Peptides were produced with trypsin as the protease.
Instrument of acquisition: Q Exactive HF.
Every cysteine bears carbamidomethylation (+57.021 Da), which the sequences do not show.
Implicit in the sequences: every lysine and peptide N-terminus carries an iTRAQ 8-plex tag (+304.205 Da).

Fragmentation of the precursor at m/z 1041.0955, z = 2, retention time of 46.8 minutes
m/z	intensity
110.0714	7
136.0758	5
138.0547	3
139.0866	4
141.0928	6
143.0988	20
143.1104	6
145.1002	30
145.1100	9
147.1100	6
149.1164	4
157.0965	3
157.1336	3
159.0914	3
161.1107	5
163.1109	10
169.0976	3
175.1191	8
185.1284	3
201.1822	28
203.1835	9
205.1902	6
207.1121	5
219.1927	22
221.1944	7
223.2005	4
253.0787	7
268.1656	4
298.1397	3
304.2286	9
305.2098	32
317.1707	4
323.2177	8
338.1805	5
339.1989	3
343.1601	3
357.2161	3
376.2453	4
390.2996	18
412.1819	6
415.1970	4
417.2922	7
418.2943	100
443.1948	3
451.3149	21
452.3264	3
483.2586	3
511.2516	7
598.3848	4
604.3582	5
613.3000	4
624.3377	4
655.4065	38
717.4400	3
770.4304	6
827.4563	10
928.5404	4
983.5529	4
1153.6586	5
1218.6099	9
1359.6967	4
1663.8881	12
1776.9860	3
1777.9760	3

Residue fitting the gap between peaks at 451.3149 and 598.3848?
Measured gap 147.0699 versus residue mass 147.0684: a match to phenylalanine (F).

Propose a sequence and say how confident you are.
IPAENVLGGVGN[+0.9840]GFK (very strong)

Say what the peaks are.
418.29 [b1] | 655.41 [y3] | 305.21 [cleaved tag] | 451.31 [y1] | 390.30 [a1] | 1663.89 [y14] | 827.46 [y5] | 511.25 [internal PAENV] | 412.18 [internal PAEN] | 770.43 [y4] | 1153.66 [y9] | 928.54 [b6] | 983.55 [y7] | 598.38 [y2] | 624.34 [internal PAENVL] | 298.14 [internal PAE] | 343.16 [internal ENV]